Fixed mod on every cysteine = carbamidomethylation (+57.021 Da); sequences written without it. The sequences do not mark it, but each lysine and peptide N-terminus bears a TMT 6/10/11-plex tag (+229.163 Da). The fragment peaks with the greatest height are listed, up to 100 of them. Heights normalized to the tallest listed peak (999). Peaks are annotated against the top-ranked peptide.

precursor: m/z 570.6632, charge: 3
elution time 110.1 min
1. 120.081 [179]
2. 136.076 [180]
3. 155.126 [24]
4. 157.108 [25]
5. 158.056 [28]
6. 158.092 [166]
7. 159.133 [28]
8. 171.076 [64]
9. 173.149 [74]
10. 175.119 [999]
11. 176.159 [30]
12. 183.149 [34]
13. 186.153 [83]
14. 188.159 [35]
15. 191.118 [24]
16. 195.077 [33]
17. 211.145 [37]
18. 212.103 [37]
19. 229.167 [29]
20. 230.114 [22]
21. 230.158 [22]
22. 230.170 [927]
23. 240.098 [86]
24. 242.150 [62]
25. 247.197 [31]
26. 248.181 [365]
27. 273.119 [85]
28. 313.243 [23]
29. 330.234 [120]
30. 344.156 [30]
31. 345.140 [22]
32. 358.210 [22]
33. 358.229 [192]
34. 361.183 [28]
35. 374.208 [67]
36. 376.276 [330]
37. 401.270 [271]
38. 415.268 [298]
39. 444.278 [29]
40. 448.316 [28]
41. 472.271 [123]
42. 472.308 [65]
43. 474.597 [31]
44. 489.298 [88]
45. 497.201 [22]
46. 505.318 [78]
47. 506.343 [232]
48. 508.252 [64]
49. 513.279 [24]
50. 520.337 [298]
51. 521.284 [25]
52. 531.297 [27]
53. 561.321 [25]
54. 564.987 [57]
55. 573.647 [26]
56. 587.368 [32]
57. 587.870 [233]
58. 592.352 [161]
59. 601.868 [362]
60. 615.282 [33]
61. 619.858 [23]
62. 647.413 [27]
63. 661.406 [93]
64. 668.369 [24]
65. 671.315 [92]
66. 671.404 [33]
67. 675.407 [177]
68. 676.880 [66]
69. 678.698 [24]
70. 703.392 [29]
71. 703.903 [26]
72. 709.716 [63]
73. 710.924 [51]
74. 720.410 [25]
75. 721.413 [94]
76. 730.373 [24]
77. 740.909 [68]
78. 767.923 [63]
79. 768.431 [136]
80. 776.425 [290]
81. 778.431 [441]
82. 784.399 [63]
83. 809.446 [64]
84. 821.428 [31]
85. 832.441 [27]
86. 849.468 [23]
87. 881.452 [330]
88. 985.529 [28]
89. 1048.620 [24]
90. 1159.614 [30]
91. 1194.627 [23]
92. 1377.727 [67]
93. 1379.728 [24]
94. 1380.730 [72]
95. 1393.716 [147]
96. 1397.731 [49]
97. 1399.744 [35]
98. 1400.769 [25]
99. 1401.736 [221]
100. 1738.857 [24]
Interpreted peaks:
175.119 y1
230.170 whole tag
601.868 b6++
881.452 y7
415.268 b3++
520.337 b5++
358.229 b1
136.076 Y immonium
120.081 F immonium
675.407 b7++
158.092 y1-NH3
768.431 b9++
472.271 b2
330.234 a1
671.315 y5
273.119 y2-NH3
374.208 int(PLY)
676.880 y9++
472.308 int(NK)
508.252 y4
784.399 y6
564.987 precursor-NH3+++
710.924 b8++
211.145 int(PL)
183.149 int(PL-CO)
344.156 y3-NH3
444.278 a2
361.183 y3
157.108 y1-H2O
668.369 y9-NH3++
619.858 y8++
497.201 int(YFAD)
Sequence: QNKPLYFADR
ID confidence: secure
Formula: C73[13C]8H126N18[15N]2O20 | Calculated mass: 1708.9666 Da | Precursor error: +0.7 ppm | Cleavages seen: 9 of 9 | Protein match: Annexin A2 (ANXA2, P07355) | Measured neutral mass: 1708.968 Da | Order taken from the database: none

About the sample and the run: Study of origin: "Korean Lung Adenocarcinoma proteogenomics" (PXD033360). The sample comes from Homo sapiens. Experimental condition: material: lung tissue; clinical group: never-smoker lung adenocarcinoma without EGFR or ALK alteration; extract: tryptic peptides, high-pH reversed-phase fraction, global proteome; fraction: 10. Peptides were generated by digestion with trypsin. Tandem mass spectra were obtained on Q Exactive by means of HCD fragmentation.